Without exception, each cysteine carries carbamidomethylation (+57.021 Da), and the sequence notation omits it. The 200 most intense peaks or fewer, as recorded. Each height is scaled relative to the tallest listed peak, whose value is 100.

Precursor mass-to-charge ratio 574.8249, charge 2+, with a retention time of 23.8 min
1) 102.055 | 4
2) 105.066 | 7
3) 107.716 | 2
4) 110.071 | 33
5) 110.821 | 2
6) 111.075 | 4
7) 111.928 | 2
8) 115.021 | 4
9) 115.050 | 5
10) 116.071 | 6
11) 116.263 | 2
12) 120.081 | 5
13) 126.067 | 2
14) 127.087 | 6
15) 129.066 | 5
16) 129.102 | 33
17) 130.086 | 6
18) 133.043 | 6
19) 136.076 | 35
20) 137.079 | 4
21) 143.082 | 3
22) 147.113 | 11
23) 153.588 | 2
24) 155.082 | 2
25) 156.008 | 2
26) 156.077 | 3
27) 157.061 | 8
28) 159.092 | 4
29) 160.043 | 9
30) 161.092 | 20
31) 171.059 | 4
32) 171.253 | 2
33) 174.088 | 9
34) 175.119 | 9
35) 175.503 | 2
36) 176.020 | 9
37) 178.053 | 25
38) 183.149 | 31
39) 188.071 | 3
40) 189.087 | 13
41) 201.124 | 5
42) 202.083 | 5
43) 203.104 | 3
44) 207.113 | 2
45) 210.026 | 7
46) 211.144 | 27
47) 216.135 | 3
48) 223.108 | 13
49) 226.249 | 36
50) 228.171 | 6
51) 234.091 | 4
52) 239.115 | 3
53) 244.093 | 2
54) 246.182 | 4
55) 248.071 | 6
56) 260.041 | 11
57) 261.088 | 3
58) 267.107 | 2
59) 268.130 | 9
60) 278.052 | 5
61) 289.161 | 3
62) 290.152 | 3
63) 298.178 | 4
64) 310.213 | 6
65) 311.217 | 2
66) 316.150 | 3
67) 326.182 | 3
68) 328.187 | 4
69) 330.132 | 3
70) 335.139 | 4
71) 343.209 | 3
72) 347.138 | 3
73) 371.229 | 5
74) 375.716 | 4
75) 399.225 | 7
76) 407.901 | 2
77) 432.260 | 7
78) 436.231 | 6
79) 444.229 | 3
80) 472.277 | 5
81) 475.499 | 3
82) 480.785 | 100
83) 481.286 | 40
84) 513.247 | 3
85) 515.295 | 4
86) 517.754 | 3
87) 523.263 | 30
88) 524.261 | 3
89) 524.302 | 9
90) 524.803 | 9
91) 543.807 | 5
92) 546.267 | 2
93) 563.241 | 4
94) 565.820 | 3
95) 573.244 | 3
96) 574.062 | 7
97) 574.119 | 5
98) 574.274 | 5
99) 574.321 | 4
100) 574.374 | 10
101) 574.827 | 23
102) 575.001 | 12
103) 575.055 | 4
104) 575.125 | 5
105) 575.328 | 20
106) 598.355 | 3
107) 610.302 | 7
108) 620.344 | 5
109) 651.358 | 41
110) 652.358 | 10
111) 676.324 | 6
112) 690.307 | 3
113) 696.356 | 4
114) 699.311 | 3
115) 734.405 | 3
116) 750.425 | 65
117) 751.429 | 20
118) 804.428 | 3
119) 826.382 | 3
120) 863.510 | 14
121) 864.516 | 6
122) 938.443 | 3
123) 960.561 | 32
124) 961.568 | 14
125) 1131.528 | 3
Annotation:
120.081 → immonium F
161.092 → a2
175.119 → y1
183.149 → PI-CO internal
189.087 → b2
211.144 → PI internal
216.135 → KS internal
228.171 → VK internal
268.130 → b3-H2O
289.161 → y2
298.178 → SPI internal
310.213 → PIV internal
311.217 → PIV internal isotope
326.182 → y5++
371.229 → a4
375.716 → y6++
399.225 → b4
432.260 → y7++
436.231 → y3
480.785 → y8++
481.286 → y8++ isotope
515.295 → y9-H2O++
523.263 → y4
524.302 → y9++
524.803 → y9++ isotope
565.820 → parent-H2O++
574.827 → parent++
651.358 → y5
652.358 → y5 isotope
750.425 → y6
751.429 → y6 isotope
863.510 → y7
864.516 → y7 isotope
960.561 → y8
961.568 → y8 isotope
Top candidate: TSPIVKSFNR (99%)
Precursor error: +0.3 ppm | Matched intensity: 51% | Backbone bonds with an ion: 9 of 9

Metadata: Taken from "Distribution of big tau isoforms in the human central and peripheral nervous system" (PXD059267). Sample organism: Homo sapiens. Recorded for this sample: material: spinal cord. Cleavage enzyme: trypsin. Run on Orbitrap Exploris 480, fragmented with HCD.